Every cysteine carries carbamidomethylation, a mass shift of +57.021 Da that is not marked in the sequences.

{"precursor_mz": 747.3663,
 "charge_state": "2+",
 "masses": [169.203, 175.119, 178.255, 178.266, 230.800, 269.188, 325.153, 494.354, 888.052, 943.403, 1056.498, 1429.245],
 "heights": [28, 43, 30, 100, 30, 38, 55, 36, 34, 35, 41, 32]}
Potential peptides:
1. [Gln->pyro-Glu]-QAAAIILNMYCSR | 90%
Modified residues: cyclisation to pyroglutamate on the N-terminus
Theoretical neutral mass: 1492.7167 Da
Share of listed intensity explained: 35%
Backbone bonds with an ion: 4 of 12
Labelled peaks: 325.153 = b4, 175.119 = y1, 1056.498 = y8, 943.403 = y7

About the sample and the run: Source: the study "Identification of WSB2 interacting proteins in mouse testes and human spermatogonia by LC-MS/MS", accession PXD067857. Species listed for the study: Homo sapiens and Mus musculus. Anti-WSB2 or IgG immunoprecipitation with Protein A Dynabeads, SDS elution, SDS-PAGE, in-gel reduction, alkylation and trypsin digestion, C18 StageTip cleanup; Orbitrap Fusion Lumos HCD, label-free quantification. The protease used was trypsin. The spectra were recorded on Orbitrap Fusion Lumos. Fragment peaks have been charge-reduced to 1+ wherever their charge could be determined.